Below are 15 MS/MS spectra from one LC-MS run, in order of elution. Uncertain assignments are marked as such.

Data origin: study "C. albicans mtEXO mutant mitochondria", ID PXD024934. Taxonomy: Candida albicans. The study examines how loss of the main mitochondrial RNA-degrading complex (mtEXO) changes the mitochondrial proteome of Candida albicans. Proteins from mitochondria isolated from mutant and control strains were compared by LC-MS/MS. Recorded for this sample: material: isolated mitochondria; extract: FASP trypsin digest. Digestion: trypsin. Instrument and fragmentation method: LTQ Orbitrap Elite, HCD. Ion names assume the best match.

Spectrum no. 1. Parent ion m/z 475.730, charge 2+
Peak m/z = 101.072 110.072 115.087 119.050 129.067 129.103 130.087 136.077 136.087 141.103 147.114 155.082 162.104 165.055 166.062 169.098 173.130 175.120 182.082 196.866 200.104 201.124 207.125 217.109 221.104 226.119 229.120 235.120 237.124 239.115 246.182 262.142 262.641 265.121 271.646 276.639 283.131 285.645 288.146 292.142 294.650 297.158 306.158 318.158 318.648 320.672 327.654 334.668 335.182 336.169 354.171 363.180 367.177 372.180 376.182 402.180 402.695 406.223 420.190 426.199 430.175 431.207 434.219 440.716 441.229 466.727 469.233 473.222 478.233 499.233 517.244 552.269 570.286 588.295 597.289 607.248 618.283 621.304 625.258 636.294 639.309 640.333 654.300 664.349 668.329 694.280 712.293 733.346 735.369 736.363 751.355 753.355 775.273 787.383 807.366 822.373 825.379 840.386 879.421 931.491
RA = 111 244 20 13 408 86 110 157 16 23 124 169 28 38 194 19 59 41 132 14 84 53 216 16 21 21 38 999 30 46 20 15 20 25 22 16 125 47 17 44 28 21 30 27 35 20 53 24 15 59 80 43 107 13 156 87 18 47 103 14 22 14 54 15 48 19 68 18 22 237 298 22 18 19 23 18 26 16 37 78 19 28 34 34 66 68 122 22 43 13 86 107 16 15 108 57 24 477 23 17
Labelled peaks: 182.08: y(1), 283.13: y(2), 420.19: y(3), 517.24: y(4), 654.30: y(5), 327.65: y(5)++, 751.36: y(6), 376.18: y(6)++, 879.42: y(8), 129.07: b(2), 200.10: b(3), 297.16: b(4), 434.22: b(5), 668.33: b(7), 334.67: b(7)++, 265.12: y(2)-H2O, 402.18: y(3)-H2O, 499.23: y(4)-H2O, 636.29: y(5)-H2O, 318.65: y(5)-H2O++, 733.35: y(6)-H2O, 367.18: y(6)-H2O++, 402.70: y(7)-H2O++, 431.21: y(8)-H2O++, 101.07: a(2), 406.22: a(5), 640.33: a(7), 466.73: p-H2O++, 226.12: internal-GAP, 306.16: internal-APH, 318.16: internal-PHT-H2O, 336.17: internal-PHT, 363.18: internal-GAPH, 372.18: internal-HPH, 469.23: internal-PHPH, 110.07: imm H, 136.08: imm Y
What it could be:
#1 AGAPHPHTY [almost certain]
Bond coverage: 8 of 8
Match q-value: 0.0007
Order not fixed by the main ion series: none

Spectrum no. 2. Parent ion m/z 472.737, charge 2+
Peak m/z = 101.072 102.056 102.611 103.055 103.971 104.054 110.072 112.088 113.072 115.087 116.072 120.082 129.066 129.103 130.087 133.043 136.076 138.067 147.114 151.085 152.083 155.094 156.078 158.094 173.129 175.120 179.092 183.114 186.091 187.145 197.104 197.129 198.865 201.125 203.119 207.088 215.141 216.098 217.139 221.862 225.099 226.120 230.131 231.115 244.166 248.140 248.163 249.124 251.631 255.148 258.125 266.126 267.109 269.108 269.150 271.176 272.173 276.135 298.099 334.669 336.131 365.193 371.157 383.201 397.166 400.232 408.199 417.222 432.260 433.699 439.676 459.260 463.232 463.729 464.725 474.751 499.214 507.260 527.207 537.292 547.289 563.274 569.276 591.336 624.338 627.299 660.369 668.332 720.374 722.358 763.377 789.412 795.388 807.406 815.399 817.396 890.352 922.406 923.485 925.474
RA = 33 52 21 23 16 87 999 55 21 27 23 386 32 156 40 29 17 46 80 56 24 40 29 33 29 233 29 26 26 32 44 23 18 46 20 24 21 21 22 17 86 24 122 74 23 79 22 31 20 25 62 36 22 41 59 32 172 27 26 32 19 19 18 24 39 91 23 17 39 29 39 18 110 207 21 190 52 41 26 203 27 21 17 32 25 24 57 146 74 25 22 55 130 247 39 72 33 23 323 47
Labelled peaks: 175.12: y(1), 272.17: y(2), 400.23: y(3), 537.29: y(4), 269.15: y(4)++, 668.33: y(5), 334.67: y(5)++, 815.40: y(6), 408.20: y(6)++, 276.14: b(2), 158.09: y(1)-NH3, 255.15: y(2)-NH3, 383.20: y(3)-NH3, 258.13: b(2)-H2O, 527.21: b(4)-NH3, 101.07: a(1), 248.14: a(2), 463.23: p-H2O++, 226.12: internal-QP, 266.13: internal-HQ, 269.11: internal-MH, 397.17: internal-MHQ, 104.05: imm M, 110.07: imm H, 112.09: imm R-NH3, 120.08: imm F, 463.73: p-H2O++ M+1
What it could be:
#1 QFMHQPR at M+1 [almost certain]
Bond coverage: 6 of 6
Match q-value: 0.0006
Order not fixed by the main ion series: none

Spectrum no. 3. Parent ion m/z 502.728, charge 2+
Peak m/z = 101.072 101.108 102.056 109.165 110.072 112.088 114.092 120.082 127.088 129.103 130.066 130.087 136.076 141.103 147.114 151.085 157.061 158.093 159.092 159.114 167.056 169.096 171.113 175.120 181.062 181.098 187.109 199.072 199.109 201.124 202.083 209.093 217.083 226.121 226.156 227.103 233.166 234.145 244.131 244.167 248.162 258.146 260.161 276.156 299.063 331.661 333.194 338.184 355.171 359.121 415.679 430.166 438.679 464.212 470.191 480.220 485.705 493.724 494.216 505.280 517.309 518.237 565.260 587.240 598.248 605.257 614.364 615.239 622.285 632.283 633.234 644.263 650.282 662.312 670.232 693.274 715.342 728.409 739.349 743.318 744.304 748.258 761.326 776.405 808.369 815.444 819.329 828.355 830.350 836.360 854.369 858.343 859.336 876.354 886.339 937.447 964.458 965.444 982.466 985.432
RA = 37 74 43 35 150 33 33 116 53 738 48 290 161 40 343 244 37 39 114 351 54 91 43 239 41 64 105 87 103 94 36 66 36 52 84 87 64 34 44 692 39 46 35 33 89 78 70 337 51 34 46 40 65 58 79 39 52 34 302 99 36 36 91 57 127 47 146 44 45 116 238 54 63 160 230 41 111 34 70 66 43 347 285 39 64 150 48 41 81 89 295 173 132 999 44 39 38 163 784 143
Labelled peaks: none made
What it could be: none found

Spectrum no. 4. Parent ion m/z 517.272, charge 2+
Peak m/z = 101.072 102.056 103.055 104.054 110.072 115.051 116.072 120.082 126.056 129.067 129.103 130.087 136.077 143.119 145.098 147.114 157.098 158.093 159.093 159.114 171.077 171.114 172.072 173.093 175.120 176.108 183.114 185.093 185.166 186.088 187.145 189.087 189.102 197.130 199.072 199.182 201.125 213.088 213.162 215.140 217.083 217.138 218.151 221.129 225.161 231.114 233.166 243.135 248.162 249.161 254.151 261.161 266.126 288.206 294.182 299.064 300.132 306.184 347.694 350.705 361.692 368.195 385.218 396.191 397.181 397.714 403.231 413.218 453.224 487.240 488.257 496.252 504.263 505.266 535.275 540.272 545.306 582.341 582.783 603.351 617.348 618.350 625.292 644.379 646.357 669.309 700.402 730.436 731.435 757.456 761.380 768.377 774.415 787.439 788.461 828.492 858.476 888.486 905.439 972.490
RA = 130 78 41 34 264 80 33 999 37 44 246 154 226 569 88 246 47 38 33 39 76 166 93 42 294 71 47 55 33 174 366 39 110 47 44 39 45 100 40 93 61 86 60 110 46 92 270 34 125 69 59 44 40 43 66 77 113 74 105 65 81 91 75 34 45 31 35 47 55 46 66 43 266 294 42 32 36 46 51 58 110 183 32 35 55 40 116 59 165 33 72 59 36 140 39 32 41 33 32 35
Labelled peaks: 147.11: y(1), 248.16: y(2), 540.27: y(4), 669.31: y(5), 768.38: y(6), 905.44: y(7), 453.22: y(7)++, 129.10: y(1)-H2O, 130.09: y(1)-NH3, 102.06: imm E, 110.07: imm H, 136.08: imm Y
What it could be:
#1 KHVEEYTK [highly likely]
Bond coverage: 6 of 7
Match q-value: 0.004
Order not fixed by the main ion series: E5-Y6

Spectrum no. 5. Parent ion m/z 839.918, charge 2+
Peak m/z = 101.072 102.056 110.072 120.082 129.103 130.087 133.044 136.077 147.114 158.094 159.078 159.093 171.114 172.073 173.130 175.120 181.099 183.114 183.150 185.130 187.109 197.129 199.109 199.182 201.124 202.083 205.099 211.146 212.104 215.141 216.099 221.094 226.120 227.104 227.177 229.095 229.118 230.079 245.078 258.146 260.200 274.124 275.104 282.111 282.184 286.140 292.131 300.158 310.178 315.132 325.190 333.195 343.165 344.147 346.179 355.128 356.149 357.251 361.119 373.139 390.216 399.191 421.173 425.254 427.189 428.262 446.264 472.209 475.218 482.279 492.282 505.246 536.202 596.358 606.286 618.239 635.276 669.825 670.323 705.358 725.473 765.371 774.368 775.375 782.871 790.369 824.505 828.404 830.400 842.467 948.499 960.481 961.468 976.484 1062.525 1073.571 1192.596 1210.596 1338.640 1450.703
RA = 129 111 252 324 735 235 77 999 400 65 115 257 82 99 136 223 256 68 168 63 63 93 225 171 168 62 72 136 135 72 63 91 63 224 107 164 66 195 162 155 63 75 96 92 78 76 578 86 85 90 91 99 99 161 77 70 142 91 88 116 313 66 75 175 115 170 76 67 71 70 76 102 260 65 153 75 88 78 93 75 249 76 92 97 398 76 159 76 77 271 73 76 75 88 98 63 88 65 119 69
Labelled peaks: 147.11: y(1), 333.20: y(2), 390.22: y(3), 505.25: y(4), 606.29: y(5), 705.36: y(6), 1062.53: y(9), 1338.64: y(11), 669.83: y(11)++, 782.87: y(13)++, 211.15: b(2), 129.10: y(1)-H2O, 130.09: y(1)-NH3, 774.37: y(13)-NH3++, 183.15: a(2), 830.40: p-H2O++, 356.15: internal-PEE, 618.24: internal-PEEFD, 102.06: imm E, 120.08: imm F, 159.09: imm W, 670.32: y(11)++ M+1
What it could be:
#1 IPEEFDNKVTDGWK at M+1 [almost certain]
Bond coverage: 10 of 13
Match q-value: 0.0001
Order not fixed by the main ion series: E4-F5, D6-K8

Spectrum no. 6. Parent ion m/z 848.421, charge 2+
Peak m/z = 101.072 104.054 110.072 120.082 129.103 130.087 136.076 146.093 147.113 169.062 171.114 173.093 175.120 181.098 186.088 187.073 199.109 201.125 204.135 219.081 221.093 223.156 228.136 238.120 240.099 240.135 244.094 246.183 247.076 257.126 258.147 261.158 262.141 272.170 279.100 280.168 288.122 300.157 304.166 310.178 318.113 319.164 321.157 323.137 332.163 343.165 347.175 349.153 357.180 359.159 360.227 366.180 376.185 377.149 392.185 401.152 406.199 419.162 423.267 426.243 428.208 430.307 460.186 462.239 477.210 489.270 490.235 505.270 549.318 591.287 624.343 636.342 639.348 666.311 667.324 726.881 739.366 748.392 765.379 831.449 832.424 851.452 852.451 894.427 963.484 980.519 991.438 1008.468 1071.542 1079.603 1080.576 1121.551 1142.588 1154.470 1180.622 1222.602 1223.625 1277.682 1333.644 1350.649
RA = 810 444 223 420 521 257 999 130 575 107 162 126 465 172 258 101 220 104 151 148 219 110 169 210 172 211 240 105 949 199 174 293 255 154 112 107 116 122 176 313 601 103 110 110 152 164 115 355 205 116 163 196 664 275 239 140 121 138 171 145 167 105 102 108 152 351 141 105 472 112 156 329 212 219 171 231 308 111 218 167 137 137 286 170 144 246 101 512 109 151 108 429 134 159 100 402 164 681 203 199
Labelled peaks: 147.11: y(1), 310.18: y(2), 624.34: y(5), 739.37: y(6), 852.45: y(7), 980.52: y(8), 1180.62: y(10), 1277.68: y(11), 639.35: y(11)++, 247.08: b(2), 318.11: b(3), 419.16: b(4), 129.10: y(1)-H2O, 130.09: y(1)-NH3, 963.48: y(8)-NH3, 401.15: b(4)-H2O, 219.08: a(2), 288.12: internal-DAT, 300.16: internal-TPT, 343.17: internal-LN[Deamidated]N, 357.18: internal-QLN[Deamidated], 101.07: imm Q, 104.05: imm M, 136.08: imm Y
What it could be:
#1 MDATPTVQLN[Deamidated]NTVYK [highly likely]
Bond coverage: 10 of 14
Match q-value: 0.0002
Order not fixed by the main ion series: M1-D2, T6-V7, N11-V13

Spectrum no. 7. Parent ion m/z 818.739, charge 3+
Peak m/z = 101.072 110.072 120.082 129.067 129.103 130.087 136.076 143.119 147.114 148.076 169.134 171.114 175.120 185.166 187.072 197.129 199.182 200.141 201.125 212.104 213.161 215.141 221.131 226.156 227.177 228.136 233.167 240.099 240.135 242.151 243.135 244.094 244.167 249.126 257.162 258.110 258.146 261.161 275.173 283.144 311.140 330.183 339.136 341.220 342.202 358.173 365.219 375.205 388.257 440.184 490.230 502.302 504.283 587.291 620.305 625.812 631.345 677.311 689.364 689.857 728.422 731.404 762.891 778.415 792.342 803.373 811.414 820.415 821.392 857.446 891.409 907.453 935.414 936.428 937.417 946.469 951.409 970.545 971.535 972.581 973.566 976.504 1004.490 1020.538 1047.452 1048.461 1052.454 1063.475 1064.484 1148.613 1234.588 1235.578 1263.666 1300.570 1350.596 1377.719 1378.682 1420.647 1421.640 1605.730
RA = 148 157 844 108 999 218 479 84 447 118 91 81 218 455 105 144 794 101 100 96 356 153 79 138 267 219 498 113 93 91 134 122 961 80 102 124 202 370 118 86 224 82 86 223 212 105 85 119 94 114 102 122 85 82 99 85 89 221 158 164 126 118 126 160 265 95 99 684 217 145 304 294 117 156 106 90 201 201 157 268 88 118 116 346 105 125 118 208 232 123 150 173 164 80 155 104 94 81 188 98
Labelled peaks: 147.11: y(1), 244.17: y(2), 677.31: y(7), 792.34: y(8), 891.41: y(9), 1004.49: y(10), 1605.73: y(15), 803.37: y(15)++, 227.18: b(2), 342.20: b(3), 129.10: y(1)-H2O, 130.09: y(1)-NH3, 226.16: y(2)-H2O, 199.18: a(2), 375.21: internal-NFL, 120.08: imm F, 136.08: imm Y
What it could be:
#1 LIDASGYKPNENFLVDGSSSDPK at M+1 [highly likely]
Bond coverage: 9 of 22
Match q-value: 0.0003
Order not fixed by the main ion series: A4-K8, P9-F13, G17-D21

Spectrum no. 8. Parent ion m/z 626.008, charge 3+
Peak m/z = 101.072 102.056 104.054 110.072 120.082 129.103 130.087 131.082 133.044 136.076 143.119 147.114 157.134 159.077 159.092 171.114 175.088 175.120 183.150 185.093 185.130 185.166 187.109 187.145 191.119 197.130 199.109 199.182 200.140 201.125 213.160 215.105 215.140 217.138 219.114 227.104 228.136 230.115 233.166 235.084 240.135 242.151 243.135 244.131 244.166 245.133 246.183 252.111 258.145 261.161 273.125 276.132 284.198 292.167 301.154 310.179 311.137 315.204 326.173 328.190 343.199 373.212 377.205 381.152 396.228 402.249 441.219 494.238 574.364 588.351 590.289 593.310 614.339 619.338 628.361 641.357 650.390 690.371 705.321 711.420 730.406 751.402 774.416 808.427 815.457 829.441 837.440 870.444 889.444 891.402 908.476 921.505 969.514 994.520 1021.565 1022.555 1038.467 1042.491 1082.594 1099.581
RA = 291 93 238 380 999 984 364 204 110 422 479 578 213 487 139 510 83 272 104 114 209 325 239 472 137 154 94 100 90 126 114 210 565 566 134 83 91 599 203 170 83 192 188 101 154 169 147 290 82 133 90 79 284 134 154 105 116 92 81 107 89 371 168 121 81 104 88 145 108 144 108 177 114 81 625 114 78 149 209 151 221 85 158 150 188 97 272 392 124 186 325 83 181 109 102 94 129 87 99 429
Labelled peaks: 147.11: y(1), 244.17: y(5)++, 574.36: y(6), 711.42: y(7), 641.36: y(12)++, 252.11: b(2), 381.15: b(3), 494.24: b(4), 593.31: b(5), 690.37: b(6), 129.10: y(1)-H2O, 130.09: y(1)-NH3, 235.08: b(2)-NH3, 619.34: p-H2O+++, 101.07: imm Q, 102.06: imm E, 104.05: imm M, 110.07: imm H
What it could be:
#1 NHELVPTQMIHSIGGLK at M+2 [highly likely]
Bond coverage: 9 of 16
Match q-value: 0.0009
Order not fixed by the main ion series: N1-H2, T7-I10, I13-L16

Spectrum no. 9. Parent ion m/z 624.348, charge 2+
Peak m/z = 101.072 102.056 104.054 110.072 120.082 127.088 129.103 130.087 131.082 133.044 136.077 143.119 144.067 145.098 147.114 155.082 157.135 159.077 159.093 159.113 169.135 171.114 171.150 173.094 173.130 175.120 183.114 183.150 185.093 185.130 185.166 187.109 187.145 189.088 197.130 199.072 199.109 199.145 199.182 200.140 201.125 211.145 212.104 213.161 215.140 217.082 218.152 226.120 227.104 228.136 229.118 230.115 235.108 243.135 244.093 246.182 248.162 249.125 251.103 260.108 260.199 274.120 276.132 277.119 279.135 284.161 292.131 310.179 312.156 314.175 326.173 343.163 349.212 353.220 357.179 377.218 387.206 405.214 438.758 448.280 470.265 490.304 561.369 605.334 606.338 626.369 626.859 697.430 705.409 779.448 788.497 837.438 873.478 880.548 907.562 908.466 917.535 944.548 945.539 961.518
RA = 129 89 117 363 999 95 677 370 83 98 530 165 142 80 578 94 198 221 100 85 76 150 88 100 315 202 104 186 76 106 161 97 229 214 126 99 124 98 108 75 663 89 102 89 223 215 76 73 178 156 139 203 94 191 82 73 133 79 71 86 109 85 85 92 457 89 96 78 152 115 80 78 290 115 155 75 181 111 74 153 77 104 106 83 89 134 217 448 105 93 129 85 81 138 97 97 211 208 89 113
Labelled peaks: 147.11: y(1), 248.16: y(2), 349.21: y(3), 448.28: y(4), 561.37: y(5), 788.50: y(7), 917.54: y(8), 217.08: b(2), 129.10: y(1)-H2O, 130.09: y(1)-NH3, 199.07: b(2)-H2O, 312.16: b(3)-H2O, 189.09: a(2), 102.06: imm E
What it could be:
#1 DTIENLIVTTK at M+1 [highly likely]
Bond coverage: 8 of 10
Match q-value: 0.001
Order not fixed by the main ion series: D1-T2, N5-L6

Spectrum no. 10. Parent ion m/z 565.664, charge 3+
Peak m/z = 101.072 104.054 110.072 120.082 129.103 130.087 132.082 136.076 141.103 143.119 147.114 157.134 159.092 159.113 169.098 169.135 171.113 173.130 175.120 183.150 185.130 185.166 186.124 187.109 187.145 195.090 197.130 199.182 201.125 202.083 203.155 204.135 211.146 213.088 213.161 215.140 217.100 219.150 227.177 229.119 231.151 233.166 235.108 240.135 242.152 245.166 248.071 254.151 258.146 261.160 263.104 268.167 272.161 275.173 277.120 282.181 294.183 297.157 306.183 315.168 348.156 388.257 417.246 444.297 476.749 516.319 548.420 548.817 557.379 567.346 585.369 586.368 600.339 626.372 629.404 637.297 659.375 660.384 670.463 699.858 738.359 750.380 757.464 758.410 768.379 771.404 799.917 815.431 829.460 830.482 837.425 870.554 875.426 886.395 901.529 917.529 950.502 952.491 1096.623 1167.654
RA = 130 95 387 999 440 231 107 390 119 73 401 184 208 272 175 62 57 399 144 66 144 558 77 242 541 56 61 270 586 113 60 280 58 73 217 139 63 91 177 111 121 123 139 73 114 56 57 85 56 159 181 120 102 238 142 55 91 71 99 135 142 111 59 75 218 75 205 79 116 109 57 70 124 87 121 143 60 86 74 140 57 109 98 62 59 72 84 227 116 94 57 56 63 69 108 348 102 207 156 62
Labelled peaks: 147.11: y(1), 829.46: y(7), 1096.62: y(10), 548.82: y(10)++, 1167.65: y(11), 213.16: b(2), 129.10: y(1)-H2O, 130.09: y(1)-NH3, 185.17: a(2), 240.14: internal-APA, 254.15: internal-SIA-H2O, 268.17: internal-PAV, 272.16: internal-SIA, 282.18: internal-IAP, 297.16: internal-NSI-H2O, 315.17: internal-NSI, 110.07: imm H, 120.08: imm F
What it could be:
#1 LVNSIAPAVFGHEVIK at M+1 [about even]

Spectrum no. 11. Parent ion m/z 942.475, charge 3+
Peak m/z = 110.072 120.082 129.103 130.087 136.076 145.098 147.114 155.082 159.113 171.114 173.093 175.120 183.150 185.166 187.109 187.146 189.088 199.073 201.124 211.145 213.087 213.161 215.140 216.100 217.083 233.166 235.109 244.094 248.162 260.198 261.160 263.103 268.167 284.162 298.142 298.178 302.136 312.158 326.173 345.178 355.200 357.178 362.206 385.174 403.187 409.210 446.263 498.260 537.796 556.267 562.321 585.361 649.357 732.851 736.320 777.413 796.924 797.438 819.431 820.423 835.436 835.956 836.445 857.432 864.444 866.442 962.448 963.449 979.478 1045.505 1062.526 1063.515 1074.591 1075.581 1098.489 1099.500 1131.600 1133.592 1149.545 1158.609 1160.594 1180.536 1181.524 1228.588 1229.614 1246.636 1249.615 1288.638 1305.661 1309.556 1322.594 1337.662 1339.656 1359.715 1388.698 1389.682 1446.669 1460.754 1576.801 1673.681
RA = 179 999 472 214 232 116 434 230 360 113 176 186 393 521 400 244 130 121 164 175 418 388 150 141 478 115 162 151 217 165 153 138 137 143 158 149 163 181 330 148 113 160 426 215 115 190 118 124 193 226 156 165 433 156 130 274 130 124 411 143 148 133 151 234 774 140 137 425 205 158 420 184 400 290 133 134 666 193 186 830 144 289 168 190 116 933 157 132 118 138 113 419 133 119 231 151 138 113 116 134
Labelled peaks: 147.11: y(1), 248.16: y(2), 362.21: y(3), 562.32: y(5), 649.36: y(6), 777.41: y(7), 864.44: y(8), 1074.59: y(10), 537.80: y(10)++, 1131.60: y(11), 1246.64: y(12), 1359.72: y(13), 1460.75: y(14), 263.10: b(2), 736.32: b(6), 963.45: b(8), 1062.53: b(9), 1149.55: b(10), 732.85: b(13)++, 1288.64: b(24)++, 129.10: y(1)-H2O, 130.09: y(1)-NH3, 345.18: y(3)-NH3, 173.09: y(3)-NH3++, 1229.61: y(12)-NH3, 1045.51: b(9)-NH3, 1446.67: b(13)-H2O, 235.11: a(2), 268.17: internal-GPI, 298.18: internal-PIS, 302.14: internal-SVD, 355.20: internal-GPIS, 357.18: internal-ENL, 403.19: internal-SVDT, 120.08: imm F
What it could be:
#1 FDDTKENLVSVDTIDGPISQSSINTK at M+2 [almost certain]
Bond coverage: 17 of 25
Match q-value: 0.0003
Order not fixed by the main ion series: F1-D2, D3-E6, N7-L8, V11-D12, P17-I18, S22-I23

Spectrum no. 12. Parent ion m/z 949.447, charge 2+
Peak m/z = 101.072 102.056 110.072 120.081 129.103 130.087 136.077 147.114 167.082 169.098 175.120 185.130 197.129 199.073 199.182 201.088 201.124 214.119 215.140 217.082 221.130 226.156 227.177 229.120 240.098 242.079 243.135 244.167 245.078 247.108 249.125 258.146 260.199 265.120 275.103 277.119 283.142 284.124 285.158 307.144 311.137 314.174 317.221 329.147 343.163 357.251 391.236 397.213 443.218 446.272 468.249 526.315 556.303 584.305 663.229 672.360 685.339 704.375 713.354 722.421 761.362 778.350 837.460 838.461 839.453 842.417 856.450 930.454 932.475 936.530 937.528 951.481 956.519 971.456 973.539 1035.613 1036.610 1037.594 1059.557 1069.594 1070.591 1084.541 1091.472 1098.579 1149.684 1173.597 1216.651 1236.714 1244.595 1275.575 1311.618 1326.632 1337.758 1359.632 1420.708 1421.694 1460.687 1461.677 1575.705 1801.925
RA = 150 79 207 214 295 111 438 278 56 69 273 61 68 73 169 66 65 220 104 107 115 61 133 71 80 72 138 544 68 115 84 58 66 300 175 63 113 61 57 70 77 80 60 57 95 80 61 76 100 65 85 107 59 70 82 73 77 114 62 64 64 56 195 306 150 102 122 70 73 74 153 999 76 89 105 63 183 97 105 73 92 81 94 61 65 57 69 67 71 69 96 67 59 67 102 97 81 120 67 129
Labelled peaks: 147.11: y(1), 244.17: y(2), 357.25: y(3), 1069.59: y(9), 129.10: y(1)-H2O, 130.09: y(1)-NH3, 226.16: y(2)-H2O, 275.10: b(2)-H2O, 663.23: b(6)-H2O, 102.06: a(1), 265.12: a(2), 343.16: internal-QDV, 101.07: imm Q, 120.08: imm F, 136.08: imm Y, 1070.59: y(9) M+1
What it could be:
#1 EYGSDEFEIQQDVIPK at M+1 [highly likely]
Bond coverage: 4 of 15
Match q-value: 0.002
Order not fixed by the main ion series: E1-F7, E8-V13

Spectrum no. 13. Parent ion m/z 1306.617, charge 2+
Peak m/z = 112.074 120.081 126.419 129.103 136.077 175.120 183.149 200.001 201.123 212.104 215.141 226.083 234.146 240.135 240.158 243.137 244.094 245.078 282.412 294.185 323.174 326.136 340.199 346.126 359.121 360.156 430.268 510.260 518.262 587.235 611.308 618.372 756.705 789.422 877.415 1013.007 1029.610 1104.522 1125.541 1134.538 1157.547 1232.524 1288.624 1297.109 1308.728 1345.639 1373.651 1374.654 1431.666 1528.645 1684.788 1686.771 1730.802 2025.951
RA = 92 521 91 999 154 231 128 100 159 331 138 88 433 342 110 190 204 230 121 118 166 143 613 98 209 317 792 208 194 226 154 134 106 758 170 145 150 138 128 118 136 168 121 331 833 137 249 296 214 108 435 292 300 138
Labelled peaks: 234.15: y(2), 510.26: y(4), 611.31: y(5), 1345.64: y(11), 1684.79: y(14), 587.24: b(5), 1125.54: y(19)-NH3++, 326.14: b(3)-H2O, 201.12: a(2), 1297.11: p-NH3++, 340.20: internal-PNK, 346.13: internal-ESE, 359.12: internal-DEN, 120.08: imm F
What it could be:
#1 EVDENPNKPIELFESEETFEKS at M+2 [about even]
#2 EVDENPN[Deamidated]KPIELFESEETFEKS at M+1 [less likely]
Either deamidation, or the instrument picked a heavier isotope.

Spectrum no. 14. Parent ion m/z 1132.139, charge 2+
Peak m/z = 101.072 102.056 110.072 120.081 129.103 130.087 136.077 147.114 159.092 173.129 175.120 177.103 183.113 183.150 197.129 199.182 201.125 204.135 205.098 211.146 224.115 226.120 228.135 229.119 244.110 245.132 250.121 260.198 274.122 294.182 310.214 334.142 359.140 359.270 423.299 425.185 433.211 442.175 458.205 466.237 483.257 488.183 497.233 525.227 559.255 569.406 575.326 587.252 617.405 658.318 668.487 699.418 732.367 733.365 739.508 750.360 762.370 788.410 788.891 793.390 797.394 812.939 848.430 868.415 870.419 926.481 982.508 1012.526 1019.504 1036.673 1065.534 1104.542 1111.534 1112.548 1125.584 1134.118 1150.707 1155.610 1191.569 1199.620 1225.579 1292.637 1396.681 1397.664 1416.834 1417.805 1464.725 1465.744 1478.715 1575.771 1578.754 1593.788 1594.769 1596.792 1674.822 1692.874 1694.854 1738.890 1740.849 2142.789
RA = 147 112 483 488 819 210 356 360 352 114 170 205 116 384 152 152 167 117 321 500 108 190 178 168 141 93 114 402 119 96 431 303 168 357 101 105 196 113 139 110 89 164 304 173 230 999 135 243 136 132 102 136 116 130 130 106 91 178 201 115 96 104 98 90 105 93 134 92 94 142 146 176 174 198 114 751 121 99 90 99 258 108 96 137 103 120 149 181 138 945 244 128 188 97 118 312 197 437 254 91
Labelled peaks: 147.11: y(1), 260.20: y(2), 359.27: y(3), 569.41: y(5), 739.51: y(7), 1036.67: y(10), 1150.71: y(11), 1416.83: y(13), 205.10: b(2), 334.14: b(3), 433.21: b(4), 732.37: b(7), 982.51: b(9), 1111.53: b(10), 1225.58: b(11), 1593.79: b(15), 797.39: b(15)++, 1692.87: b(16), 129.10: y(1)-H2O, 130.09: y(1)-NH3, 1575.77: b(15)-H2O, 788.89: b(15)-NH3++, 1674.82: b(16)-H2O, 177.10: a(2), 310.21: internal-VPI, 423.30: internal-PIVL, 102.06: imm E, 110.07: imm H, 120.08: imm F, 733.37: b(7) M+1
What it could be:
#1 GFEVIDALHENPSIAVPIVLK at M+2 [almost certain]
Bond coverage: 14 of 20
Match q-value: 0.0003
Order not fixed by the main ion series: G1-F2, I5-A7, P12-I14, P17-I18

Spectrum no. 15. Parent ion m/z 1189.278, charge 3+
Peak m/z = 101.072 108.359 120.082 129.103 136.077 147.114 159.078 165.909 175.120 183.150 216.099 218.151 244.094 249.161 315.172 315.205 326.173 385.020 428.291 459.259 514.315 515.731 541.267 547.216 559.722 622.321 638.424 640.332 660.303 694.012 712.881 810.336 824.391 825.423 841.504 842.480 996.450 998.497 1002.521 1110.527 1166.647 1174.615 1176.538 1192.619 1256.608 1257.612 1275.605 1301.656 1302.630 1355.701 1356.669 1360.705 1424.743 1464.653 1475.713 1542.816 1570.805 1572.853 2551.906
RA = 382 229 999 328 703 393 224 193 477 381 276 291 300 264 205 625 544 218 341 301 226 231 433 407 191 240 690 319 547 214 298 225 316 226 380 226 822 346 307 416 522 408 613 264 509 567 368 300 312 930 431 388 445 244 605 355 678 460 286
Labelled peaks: 147.11: y(1), 218.15: y(2), 315.21: y(3), 459.26: y(5), 622.32: y(6), 824.39: y(8), 996.45: y(10), 1256.61: y(12), 841.50: b(7), 1166.65: b(10), 1424.74: b(12), 712.88: b(12)++, 129.10: y(1)-H2O, 249.16: a(2), 326.17: internal-PID, 541.27: internal-PIDSQ, 640.33: internal-PIDSQV, 101.07: imm Q, 120.08: imm F, 136.08: imm Y, 1257.61: y(12) M+1
What it could be:
#1 YLTRPPLPIDQ[Deamidated]EFPIDSQVVFLGDMAYGSPAK [more likely than not]